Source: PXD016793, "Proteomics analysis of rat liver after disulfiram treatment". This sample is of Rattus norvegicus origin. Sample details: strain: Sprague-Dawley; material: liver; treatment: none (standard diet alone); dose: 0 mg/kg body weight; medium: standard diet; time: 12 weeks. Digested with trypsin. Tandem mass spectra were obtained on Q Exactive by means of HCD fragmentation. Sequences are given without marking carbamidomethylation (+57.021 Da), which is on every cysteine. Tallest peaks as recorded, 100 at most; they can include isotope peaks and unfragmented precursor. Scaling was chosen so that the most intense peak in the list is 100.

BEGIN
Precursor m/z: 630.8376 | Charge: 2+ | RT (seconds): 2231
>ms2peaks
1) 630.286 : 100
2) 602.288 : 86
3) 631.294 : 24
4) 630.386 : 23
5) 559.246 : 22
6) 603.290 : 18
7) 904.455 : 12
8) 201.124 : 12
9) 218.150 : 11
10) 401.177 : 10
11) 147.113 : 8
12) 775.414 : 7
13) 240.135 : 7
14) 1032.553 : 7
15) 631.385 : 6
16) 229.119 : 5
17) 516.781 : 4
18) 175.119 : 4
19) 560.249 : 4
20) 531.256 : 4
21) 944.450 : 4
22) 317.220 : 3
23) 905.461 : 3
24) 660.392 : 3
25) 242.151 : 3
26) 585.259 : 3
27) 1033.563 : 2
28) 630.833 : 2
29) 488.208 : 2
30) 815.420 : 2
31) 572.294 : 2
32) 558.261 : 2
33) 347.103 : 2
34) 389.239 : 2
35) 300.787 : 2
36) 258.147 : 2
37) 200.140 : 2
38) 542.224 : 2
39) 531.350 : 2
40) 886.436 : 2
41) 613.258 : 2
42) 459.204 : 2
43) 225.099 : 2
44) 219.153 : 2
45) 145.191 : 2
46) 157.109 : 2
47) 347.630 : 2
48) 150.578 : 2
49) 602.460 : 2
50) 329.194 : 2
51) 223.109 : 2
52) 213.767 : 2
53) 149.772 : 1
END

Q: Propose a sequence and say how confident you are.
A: VEKEDETLVAK - 99%

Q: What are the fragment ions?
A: 147.113 (y1); 218.150 (y2); 317.220 (y3); 531.350 (y5); 660.392 (y6); 775.414 (y7); 904.455 (y8); 1032.553 (y9); 516.781 (y9++); 229.119 (b2); 944.450 (b8); 200.140 (y2-H2O); 886.436 (y8-H2O); 572.294 (y10-H2O++); 201.124 (a2); 630.833 (precursor++); 459.204 (int. DETL); 219.153 (y2 13C); 905.461 (y8 13C); 1033.563 (y9 13C)